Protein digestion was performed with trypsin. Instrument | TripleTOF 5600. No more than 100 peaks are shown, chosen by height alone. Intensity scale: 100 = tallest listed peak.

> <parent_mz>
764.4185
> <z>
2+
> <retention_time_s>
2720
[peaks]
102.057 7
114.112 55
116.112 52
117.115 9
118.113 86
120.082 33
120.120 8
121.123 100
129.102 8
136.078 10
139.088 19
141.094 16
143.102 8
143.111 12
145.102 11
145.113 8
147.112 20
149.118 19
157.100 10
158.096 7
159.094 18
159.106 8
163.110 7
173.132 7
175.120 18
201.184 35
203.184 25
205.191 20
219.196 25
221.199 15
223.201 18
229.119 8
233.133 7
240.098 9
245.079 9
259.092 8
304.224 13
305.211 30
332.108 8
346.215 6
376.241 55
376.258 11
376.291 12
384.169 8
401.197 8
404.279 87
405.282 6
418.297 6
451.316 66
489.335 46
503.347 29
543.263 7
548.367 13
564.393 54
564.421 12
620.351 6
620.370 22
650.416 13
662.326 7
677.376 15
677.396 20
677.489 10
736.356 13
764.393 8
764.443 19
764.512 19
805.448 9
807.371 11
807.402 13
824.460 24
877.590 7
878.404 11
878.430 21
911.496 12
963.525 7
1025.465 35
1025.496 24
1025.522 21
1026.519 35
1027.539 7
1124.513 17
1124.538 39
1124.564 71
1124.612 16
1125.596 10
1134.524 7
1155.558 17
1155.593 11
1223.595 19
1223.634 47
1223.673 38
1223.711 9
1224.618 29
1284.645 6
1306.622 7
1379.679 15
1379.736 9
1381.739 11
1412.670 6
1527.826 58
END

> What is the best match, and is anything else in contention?
[iTRAQ8plex]-VVFAAGNFWGR 99%

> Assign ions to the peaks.
114.112 reporter ion, 116.112 reporter ion, 117.115 reporter ion, 118.113 reporter ion, 120.120 reporter ion, 159.094 immonium W, 175.120 y(1), 305.211 cleaved tag, 376.291 a(1), 401.197 y(3)-NH3, 404.279 b(1), 405.282 b(1) M+1, 503.347 b(2), 650.416 b(3), 736.356 y(6), 807.402 y(7), 878.430 y(8), 1025.496 y(9), 1124.564 y(10)

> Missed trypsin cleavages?
Zero missed sites.

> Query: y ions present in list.
y1, y6, y7, y8, y9 and y10.